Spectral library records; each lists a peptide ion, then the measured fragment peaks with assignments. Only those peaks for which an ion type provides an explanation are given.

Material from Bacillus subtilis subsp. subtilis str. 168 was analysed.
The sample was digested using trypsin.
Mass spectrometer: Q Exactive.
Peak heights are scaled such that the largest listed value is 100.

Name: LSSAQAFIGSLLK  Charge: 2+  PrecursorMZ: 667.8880
• 101.071[25] = imm. Q
• 120.081[100] = imm. F
• 129.102[20] = y1-18
• 130.087[9] = y1-17
• 131.082[11] = int(SA-28)
• 147.113[16] = y1
• 159.077[13] = int(SA)
• 173.129[20] = a2
• 183.113[9] = b2-18
• 200.103[10] = int(AQ)
• 201.124[17] = b2
• 270.145[19] = b3-18
• 517.334[18] = y5
• 630.416[10] = y6
• 777.483[26] = y7
• 848.527[23] = y8
• 976.587[10] = y9
• 1134.654[10] = y11
Probability: 99%

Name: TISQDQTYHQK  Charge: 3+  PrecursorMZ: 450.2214
• 101.071[11] = imm. Q
• 110.072[13] = imm. H
• 129.103[14] = y1-18
• 130.087[7] = y1-17
• 136.076[6] = imm. Y
• 147.113[11] = y1
• 187.144[100] = a2
• 215.139[8] = b2
• 216.098[10] = int(SQ)
• 257.162[3] = y2-18
• 275.172[3] = y2
• 412.231[5] = y3
• 567.769[4] = y9^2+
• 676.341[4] = y5
• 919.427[8] = y7
Probability: 99%

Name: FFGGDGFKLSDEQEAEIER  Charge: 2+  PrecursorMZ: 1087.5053
• 120.081[39] = imm. F
• 175.120[26] = y1
• 267.149[25] = a2
• 295.144[13] = b2
• 304.162[8] = y2
• 352.165[6] = b3
• 417.246[12] = y3
• 524.214[8] = b5
• 1003.474[32] = y8
• 1118.480[9] = y9
• 1205.525[100] = y10
• 1318.625[73] = y11
• 1446.711[13] = y12
Probability: 99%